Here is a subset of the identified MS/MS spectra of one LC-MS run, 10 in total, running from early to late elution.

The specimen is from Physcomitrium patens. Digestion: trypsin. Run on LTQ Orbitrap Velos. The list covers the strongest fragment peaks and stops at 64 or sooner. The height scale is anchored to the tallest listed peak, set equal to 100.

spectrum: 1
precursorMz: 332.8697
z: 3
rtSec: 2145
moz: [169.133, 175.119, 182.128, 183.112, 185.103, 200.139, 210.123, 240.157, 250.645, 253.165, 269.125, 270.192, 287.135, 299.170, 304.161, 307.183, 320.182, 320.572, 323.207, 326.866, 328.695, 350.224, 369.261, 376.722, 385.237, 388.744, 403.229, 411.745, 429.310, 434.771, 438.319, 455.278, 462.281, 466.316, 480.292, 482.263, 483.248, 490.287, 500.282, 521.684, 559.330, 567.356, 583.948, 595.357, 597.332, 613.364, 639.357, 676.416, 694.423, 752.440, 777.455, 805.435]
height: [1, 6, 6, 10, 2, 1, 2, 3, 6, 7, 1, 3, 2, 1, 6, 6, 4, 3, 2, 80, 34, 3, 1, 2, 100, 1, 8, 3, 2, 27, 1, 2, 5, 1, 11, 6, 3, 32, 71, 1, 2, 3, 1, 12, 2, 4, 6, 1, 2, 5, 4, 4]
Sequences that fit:
#1 QVLRPVER (secure)
Annotation: 175.119 y1; 200.139 a2; 210.123 b2-H2O; 240.157 b4-H2O++; 250.645 y4++; 270.192 LR internal; 287.135 y2-NH3; 304.161 y2; 320.182 y5-NH3++; 323.207 b3-H2O; 326.866 prec-H2O+++; 328.695 y5++; 369.261 VLR internal; 376.722 y6-NH3++; 385.237 y6++; 403.229 y3; 411.745 b7++; 434.771 y7++; 466.316 VLRP internal; 480.292 b4-NH3; 500.282 y4; 639.357 y5-NH3; 676.416 b6-NH3; 752.440 y6-NH3

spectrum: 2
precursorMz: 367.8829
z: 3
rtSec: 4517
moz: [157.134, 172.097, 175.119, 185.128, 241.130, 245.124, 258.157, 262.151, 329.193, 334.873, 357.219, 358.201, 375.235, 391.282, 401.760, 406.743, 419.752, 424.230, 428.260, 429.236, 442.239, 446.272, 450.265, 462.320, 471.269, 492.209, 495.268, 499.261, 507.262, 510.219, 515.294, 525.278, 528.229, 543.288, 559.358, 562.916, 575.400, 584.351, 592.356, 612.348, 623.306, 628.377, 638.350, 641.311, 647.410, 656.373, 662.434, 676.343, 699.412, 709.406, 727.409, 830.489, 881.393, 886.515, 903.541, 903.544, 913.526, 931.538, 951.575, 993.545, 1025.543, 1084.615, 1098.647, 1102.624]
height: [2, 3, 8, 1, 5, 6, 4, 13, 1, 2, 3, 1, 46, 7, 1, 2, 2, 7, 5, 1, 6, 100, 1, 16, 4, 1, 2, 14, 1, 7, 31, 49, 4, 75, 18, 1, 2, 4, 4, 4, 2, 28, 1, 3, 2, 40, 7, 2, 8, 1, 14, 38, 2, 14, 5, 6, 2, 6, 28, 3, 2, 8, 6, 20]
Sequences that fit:
#1 TRPSTLALSR (secure)
Annotation: 157.134 LA-CO internal; 175.119 y1; 185.128 LA internal; 241.130 b2-NH3; 245.124 y2-NH3; 258.157 b2; 262.151 y2; 375.235 y3; 424.230 b4-H2O; 428.260 y4-H2O; 442.239 b4; 446.272 y4; 515.294 a5; 525.278 b5-H2O; 543.288 b5; 559.358 y5; 628.377 a6; 656.373 b6; 699.412 a7; 727.409 b7

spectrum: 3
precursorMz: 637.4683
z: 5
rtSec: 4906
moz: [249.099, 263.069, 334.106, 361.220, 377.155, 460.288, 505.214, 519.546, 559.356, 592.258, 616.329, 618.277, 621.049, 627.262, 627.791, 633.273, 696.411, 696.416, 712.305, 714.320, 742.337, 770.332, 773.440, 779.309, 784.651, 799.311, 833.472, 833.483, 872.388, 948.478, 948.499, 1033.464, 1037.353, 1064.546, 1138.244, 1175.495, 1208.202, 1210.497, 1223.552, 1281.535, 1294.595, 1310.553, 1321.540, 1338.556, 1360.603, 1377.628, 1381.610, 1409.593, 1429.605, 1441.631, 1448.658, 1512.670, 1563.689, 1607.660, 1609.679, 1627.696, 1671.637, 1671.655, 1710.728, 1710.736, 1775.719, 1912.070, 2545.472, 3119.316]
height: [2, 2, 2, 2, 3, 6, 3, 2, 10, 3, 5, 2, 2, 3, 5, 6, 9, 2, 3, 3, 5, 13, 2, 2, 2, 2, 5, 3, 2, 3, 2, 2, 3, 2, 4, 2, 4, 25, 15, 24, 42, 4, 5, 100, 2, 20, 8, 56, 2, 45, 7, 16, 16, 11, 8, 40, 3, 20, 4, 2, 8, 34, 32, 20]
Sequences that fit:
#1 [Gln->pyro-Glu]-QHQQQHPGDGGGAGAM[Oxidation]DAM[Oxidation]AC[Carbamidomethyl]DDHHVVVSR (secure)
Annotation: 249.099 b2; 263.069 M[Oxidation]D internal; 334.106 AM[Oxidation]D internal; 361.220 y3; 377.155 b3; 460.288 y4; 505.214 b4; 519.546 b16+++; 559.356 y5; 633.273 b5; 696.416 y6; 742.337 a6; 770.332 b6; 833.472 y7; 948.499 y8; 1210.497 b12; 1223.552 y10; 1281.535 b13; 1294.595 y11; 1310.553 a14; 1321.540 b14-NH3; 1338.556 b14; 1377.628 y12-CH4SO; 1409.593 b15; 1441.631 y12; 1512.670 y13; 1563.689 y14-CH4SO; 1607.660 b17-CH4SO; 1609.679 y14-H2O; 1627.696 y14; 1671.655 b17; 1710.728 y15-CH4SO

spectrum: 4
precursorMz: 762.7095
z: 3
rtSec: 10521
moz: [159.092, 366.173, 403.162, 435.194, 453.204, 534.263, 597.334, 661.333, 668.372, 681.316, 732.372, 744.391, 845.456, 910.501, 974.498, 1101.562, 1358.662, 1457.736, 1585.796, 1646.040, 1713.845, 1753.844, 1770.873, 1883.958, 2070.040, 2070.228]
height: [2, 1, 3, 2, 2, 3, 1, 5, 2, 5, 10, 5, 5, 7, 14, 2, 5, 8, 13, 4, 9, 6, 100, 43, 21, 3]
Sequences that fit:
#1 SEWLGQQVQESERPELGSAR (probable)
Annotation: 159.092 imm W; 403.162 b3; 1101.562 y10; 1358.662 y12; 1457.736 y13; 1585.796 y14; 1713.845 y15; 1753.844 y16-NH3; 1770.873 y16; 1883.958 y17; 2070.040 y18

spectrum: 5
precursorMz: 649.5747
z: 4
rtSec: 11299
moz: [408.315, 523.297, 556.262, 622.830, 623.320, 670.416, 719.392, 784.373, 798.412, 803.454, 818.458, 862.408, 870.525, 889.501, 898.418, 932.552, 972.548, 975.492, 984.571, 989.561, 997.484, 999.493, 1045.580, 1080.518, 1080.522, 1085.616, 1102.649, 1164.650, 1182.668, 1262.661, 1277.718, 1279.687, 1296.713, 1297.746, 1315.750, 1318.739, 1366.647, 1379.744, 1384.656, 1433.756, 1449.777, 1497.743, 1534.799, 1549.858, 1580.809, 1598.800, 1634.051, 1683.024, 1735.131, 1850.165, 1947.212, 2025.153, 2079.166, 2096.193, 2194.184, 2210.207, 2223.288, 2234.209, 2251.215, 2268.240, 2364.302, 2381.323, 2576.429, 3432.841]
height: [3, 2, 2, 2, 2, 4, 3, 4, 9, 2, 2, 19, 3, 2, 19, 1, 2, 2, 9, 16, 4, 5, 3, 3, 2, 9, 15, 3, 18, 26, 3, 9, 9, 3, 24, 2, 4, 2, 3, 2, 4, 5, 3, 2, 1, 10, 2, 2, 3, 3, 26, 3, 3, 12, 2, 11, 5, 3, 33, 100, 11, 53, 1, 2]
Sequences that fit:
#1 [Gln->pyro-Glu]-QHHGLLDNVTLQSGHIPETM[Oxidation]VGGR (probable)
Annotation: 556.262 b5; 784.373 b7; 798.412 y8-CH4SO; 862.408 y8; 898.418 b8; 975.492 y9; 997.484 b9; 1080.522 b10-H2O; 1366.647 y13-H2O; 1384.656 y13; 1433.756 y14-CH4SO; 1497.743 y14; 1534.799 y15-CH4SO; 1598.800 y15

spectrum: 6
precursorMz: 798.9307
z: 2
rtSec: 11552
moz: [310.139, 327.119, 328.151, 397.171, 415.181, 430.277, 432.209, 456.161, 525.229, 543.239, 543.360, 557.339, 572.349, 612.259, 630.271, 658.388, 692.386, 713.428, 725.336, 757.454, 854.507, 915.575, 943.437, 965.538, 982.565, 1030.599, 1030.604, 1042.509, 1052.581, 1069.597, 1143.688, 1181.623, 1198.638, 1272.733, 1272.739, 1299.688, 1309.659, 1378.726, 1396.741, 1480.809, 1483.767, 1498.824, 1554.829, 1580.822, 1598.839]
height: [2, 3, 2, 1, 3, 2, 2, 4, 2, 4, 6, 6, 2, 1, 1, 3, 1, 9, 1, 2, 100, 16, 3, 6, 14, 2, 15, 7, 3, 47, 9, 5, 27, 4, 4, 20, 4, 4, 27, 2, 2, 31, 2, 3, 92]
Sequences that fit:
#1 ISPTESQPVDIAALR (secure)
Annotation: 310.139 PTE-H2O internal; 328.151 PTE internal; 415.181 SPTE internal; 430.277 y4; 543.239 PTESQ internal; 543.360 y5; 658.388 y6; 757.454 y7; 854.507 y8; 965.538 y9-NH3; 982.565 y9; 1069.597 y10; 1181.623 y11-NH3; 1198.638 y11; 1299.688 y12; 1309.659 b13; 1378.726 y13-H2O; 1396.741 y13; 1483.767 y14

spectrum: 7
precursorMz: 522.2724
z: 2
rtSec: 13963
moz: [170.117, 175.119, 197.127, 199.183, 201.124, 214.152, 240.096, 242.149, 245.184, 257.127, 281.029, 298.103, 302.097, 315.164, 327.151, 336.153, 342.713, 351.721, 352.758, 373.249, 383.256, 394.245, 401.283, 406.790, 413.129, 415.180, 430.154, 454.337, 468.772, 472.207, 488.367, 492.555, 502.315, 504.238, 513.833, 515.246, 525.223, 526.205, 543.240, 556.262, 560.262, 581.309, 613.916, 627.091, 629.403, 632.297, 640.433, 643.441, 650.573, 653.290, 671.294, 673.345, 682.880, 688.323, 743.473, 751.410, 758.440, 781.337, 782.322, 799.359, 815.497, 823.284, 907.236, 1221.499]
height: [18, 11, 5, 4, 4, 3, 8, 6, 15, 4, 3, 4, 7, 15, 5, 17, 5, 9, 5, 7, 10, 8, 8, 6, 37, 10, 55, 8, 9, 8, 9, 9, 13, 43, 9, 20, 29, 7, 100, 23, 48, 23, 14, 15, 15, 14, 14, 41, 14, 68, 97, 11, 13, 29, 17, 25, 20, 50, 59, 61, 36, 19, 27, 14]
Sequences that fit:
#1 QDADLQQIL (probable)
Annotation: 214.152 LQ-CO internal; 242.149 LQ internal; 245.184 y2; 298.103 b3-NH3; 302.097 DAD internal; 373.249 y3; 413.129 b4-NH3; 415.180 DADL internal; 430.154 b4; 515.246 a5; 525.223 b5-H2O; 526.205 b5-NH3; 543.240 b5; 653.290 b6-H2O; 671.294 b6; 781.337 b7-H2O; 782.322 b7-NH3; 799.359 b7

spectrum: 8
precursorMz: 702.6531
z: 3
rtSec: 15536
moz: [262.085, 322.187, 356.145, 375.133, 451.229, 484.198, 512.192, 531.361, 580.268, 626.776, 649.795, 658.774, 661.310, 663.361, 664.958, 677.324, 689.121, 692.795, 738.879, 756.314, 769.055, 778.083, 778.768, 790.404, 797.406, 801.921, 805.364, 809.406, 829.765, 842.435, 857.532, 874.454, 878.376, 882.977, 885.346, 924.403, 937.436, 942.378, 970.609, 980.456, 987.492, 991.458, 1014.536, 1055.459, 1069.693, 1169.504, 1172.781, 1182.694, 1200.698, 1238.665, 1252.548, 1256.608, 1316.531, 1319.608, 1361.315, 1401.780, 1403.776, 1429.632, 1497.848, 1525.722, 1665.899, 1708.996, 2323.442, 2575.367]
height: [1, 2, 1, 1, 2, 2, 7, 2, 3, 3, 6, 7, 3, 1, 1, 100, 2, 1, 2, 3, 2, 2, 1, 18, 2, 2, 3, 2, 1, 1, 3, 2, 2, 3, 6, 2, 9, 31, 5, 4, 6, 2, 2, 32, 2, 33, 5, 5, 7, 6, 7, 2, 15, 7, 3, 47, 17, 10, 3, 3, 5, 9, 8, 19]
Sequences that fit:
#1 [Acetyl]-M[Oxidation]NAHPFEGLNM[Oxidation]IPEEFR (secure)
Annotation: 262.085 NM[Oxidation] internal; 322.187 y2; 356.145 PEE internal; 375.133 b3; 451.229 y3; 484.198 a4; 512.192 b4; 580.268 y4; 658.774 b11++; 677.324 y5; 756.314 b6; 790.404 y6; 878.376 b8-CH4SO; 885.346 b7; 937.436 y7; 942.378 b8; 987.492 y8-CH4SO; 991.458 b9-CH4SO; 1055.459 b9; 1169.504 b10; 1316.531 b11; 1429.632 b12

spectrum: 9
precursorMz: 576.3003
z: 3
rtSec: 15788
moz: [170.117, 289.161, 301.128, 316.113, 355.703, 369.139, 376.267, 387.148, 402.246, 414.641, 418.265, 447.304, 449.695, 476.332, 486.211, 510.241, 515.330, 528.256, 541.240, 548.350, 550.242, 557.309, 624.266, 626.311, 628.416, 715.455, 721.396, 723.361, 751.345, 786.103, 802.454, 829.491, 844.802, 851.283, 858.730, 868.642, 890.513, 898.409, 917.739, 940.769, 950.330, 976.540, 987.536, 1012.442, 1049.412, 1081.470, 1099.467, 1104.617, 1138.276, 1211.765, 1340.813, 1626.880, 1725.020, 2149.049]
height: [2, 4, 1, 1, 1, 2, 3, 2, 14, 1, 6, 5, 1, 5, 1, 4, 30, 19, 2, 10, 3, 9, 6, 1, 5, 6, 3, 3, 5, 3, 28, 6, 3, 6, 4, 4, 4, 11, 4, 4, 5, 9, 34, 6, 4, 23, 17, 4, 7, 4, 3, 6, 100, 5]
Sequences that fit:
#1 [Acetyl]-GDTAVHQFNSILLGGR (secure)
Annotation: 289.161 y3; 316.113 b3; 369.139 b4-H2O; 387.148 b4; 402.246 y4; 486.211 b5; 515.330 y5; 541.240 b10-H2O++; 550.242 b10++; 628.416 y6; 715.455 y7; 751.345 b7; 829.491 y8; 898.409 b8; 976.540 y9; 1012.442 b9; 1081.470 b10-H2O; 1099.467 b10; 1104.617 y10

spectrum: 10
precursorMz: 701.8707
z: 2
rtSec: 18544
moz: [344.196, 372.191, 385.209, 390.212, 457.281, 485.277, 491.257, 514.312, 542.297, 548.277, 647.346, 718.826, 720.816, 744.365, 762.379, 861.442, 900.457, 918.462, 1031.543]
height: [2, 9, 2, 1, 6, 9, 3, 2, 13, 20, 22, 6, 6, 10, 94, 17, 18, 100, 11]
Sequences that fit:
#1 [Gln->pyro-Glu]-QLFLGVDVGTGSAR (secure)
Annotation: 344.196 a3; 372.191 b3; 385.209 LGVD internal; 390.212 y4; 457.281 a4; 485.277 b4; 491.257 y5; 542.297 b5; 548.277 y6; 647.346 y7; 744.365 y8-H2O; 762.379 y8; 861.442 y9; 900.457 y10-H2O; 918.462 y10; 1031.543 y11